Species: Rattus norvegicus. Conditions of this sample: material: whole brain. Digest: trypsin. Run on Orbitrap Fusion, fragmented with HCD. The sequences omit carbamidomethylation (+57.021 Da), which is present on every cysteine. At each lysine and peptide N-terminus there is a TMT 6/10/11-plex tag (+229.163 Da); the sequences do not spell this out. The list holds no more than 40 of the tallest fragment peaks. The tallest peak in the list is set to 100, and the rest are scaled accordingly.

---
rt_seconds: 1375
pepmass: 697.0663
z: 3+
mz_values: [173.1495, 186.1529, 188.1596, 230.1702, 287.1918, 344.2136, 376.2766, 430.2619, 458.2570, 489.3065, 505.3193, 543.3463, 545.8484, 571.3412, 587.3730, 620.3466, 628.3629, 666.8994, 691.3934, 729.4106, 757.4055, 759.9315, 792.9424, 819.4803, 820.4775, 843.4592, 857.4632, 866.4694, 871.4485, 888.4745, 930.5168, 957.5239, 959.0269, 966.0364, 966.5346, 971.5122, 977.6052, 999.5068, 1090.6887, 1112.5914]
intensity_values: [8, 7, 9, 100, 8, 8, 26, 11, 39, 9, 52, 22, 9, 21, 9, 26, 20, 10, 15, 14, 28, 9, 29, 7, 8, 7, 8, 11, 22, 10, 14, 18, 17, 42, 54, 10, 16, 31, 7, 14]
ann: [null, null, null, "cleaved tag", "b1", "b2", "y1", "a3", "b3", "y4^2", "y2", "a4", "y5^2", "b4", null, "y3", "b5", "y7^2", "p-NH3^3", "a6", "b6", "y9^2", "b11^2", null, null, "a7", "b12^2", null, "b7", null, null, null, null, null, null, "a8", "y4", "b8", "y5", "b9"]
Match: GGNLGENQIKDEK
Confidence: 99%
Alternative assignments: none close
Modifications: only the fixed ones | Molecular formula: C81[13C]12H156N21[15N]3O29 | Theoretical neutral mass: 2088.1784 Da | Precursor mass error: -0.6 ppm | Intensity explained: 73% | Backbone bonds with an ion: 12 of 12 | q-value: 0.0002 | From protein: Non-muscle caldesmon (Cald1, Q62736) | Position in protein: 193-205 | Taxon: Rattus norvegicus | Order not shown by the fragments: none